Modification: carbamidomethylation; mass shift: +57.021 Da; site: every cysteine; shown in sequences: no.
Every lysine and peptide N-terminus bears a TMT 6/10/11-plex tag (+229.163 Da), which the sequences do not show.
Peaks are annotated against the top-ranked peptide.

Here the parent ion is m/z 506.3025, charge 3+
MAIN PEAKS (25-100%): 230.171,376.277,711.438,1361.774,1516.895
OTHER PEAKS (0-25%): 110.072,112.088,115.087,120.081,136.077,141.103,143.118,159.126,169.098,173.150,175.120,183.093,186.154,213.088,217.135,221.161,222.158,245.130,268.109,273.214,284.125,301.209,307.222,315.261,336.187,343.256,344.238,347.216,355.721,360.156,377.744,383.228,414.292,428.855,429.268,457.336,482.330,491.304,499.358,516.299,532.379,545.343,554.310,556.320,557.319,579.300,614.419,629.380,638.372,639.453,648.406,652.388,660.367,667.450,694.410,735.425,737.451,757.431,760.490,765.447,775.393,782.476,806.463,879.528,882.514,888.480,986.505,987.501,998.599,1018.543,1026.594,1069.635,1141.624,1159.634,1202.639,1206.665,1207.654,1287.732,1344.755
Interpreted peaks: y1 +K 376.277, y2 +D 491.304, y3 +F 638.372, y4 +P 735.425, y5 +A 806.463, y7 +PD 1018.543, b1 +I 343.256, b2 +R 499.358, b4 +PD 711.438, b5 +A 782.476, b6 +P 879.528, b7 +F 1026.594, b8 +D 1141.624, b2-NH3 482.330, b4-NH3 694.410, b4-H2O(2+) 347.216, b5-NH3 765.447, b5-NH3(2+) 383.228, a1 315.261, a7 998.599, precursor 1516.895, int(AP-CO) 141.103, int(AP) 169.098, int(PD) 213.088, int(PF-CO) 217.135, int(PF) 245.130, int(PDA) 284.125, int(PFD) 360.156, imm R-NH3 112.088, imm F 120.081, tag ion 230.171
Peptide candidates:
1. IRPDAPFDK (prob. 0.99)
Modified residues: only the fixed ones; Elemental formula: C64[13C]8H115N15[15N]2O18; Calculated mass: 1515.8815 Da; Precursor mass error: +2.7 ppm; Share of listed intensity explained: 70%; Bond coverage: 7 of 8; Source protein: S-(hydroxymethyl)glutathione dehydrogenase (adhC, Q0K1Y8); Taxon: Cupriavidus necator; Order taken from the database: P3-D4

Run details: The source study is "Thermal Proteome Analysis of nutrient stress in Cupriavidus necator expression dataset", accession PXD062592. The analysed material came from Cupriavidus necator H16. Sample conditions: strain: H16; material: cells. The digest was prepared with trypsin. The mass spectrometer was Q Exactive. Peaks come from MaxQuant's processed lists, in which most multiply charged fragments are given as 1+.